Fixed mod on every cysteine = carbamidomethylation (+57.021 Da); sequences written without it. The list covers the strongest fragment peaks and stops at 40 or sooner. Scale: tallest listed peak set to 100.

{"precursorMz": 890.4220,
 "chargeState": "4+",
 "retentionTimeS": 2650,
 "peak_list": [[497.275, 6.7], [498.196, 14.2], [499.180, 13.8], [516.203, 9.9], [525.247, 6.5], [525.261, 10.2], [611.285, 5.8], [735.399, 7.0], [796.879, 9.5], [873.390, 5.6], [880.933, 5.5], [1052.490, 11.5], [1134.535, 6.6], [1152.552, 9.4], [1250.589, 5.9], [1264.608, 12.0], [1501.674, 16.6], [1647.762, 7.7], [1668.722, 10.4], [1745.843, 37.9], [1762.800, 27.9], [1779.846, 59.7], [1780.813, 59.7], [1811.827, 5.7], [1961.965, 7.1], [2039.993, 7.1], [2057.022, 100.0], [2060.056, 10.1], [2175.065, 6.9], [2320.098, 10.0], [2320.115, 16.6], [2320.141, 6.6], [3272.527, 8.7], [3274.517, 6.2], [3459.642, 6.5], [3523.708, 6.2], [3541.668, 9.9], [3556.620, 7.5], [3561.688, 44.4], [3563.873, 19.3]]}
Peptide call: no peptide assigned
Measured neutral mass: 3557.659 Da

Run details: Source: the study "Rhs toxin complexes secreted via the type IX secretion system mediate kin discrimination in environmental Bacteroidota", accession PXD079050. Taxon: Chryseobacterium nematophagum. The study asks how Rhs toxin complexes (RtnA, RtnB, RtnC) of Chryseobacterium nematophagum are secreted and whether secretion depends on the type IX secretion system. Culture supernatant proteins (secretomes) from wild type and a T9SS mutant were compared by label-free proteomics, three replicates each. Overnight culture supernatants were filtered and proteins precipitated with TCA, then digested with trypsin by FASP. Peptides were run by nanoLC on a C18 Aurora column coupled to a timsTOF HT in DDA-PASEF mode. Digest: trypsin. Spectrometer: timsTOF HT.